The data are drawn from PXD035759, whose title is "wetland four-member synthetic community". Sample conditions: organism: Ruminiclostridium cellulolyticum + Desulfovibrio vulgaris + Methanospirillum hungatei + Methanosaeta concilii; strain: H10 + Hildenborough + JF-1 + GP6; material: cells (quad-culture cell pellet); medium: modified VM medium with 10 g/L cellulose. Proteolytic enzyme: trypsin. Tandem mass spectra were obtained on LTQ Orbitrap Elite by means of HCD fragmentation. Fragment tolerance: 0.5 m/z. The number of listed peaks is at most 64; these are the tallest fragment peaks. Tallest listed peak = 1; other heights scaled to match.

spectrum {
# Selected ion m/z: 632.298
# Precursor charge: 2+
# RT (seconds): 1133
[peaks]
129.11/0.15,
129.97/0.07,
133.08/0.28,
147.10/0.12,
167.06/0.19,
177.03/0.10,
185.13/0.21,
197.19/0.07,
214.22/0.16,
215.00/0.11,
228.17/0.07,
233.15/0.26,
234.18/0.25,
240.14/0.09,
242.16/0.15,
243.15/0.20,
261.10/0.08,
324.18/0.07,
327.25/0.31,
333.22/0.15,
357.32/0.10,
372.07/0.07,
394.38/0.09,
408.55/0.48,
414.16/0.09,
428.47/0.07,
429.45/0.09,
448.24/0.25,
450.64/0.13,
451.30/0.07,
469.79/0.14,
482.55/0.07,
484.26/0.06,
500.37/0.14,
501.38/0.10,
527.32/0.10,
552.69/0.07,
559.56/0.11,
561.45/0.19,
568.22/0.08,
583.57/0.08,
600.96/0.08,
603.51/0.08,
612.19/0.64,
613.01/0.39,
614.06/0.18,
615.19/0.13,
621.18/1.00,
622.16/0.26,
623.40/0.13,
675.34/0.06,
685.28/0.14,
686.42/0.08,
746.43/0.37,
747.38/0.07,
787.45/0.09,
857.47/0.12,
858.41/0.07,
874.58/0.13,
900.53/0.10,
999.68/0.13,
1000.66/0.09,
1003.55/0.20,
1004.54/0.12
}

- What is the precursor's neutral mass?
  It is 1262.581 Da, since (m/z − 1.00728) × 2 gives that value.

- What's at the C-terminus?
  K, that is, lysine.

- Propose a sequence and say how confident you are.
  EMEQNALDVSK
Posterior probability: 99%
Close rivals: n/a

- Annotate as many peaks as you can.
    147.10 y1
  234.18 y2
  333.22 y3
  448.24 y4
  561.45 y5
  746.43 y7
  874.58 y8
  1003.55 y9
  261.10 b2
  129.11 y1-H2O
  857.47 y8-NH3
  243.15 b2-H2O
  372.07 b3-H2O
  685.28 b6-H2O
  233.15 a2
  675.34 a6
  747.38 y7 isotope
  858.41 y8-NH3 isotope
  1004.54 y9 isotope

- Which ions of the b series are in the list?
  b2.

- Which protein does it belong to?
  Methyl-accepting chemotaxis sensory transducer (Ccel_2886, B8I880, Ruminiclostridium cellulolyticum), residues 376 to 386.